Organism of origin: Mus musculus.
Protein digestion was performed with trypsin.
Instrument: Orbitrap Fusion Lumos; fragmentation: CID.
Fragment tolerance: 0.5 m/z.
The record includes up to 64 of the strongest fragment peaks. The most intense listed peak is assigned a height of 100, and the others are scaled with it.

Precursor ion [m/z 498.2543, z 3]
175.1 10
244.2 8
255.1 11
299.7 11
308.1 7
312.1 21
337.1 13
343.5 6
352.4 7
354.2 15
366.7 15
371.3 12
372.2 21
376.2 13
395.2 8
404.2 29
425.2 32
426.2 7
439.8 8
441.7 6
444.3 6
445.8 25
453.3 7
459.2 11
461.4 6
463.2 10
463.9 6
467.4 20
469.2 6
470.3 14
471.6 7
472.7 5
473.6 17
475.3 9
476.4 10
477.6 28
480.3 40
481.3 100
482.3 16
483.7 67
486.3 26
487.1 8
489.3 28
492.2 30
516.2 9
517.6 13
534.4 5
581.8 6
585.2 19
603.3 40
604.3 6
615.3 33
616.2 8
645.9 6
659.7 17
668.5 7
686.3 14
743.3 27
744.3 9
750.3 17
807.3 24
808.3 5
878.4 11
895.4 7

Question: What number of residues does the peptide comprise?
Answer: A total of 11 residues.

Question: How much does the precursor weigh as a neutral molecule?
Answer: (m/z − 1.00728) × 3 = 1491.741 Da.

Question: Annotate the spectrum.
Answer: 175.1: y1+, 312.1: y2+, 425.2: y3+, 615.3: y4+, 308.1: y4++, 686.3: y5+, 343.5: y5++, 743.3: y6+, 372.2: y6++, 445.8: y7++, 489.3: y8++, 517.6: y9++, 459.2: b2+, 516.2: b3+, 603.3: b4+, 750.3: b5+, 807.3: b6+, 404.2: b6++, 878.4: b7+, 439.8: b7++, 659.7: b10++, 480.3: y8-H2O++, 585.2: b4-H2O+, 366.7: b5-H2O++, 395.2: b6-H2O++, 492.2: p-H2O+++, 426.2: y3+ iso1, 604.3: b4+ iso1, 616.2: y4+ iso1, 744.3: y6+ iso1, 808.3: b6+ iso1

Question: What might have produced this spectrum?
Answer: [+229.1629]-NDGSFGAW[+3.9949]LHR
Match probability: 0.90

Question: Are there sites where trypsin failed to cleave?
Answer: Missed sites: 0.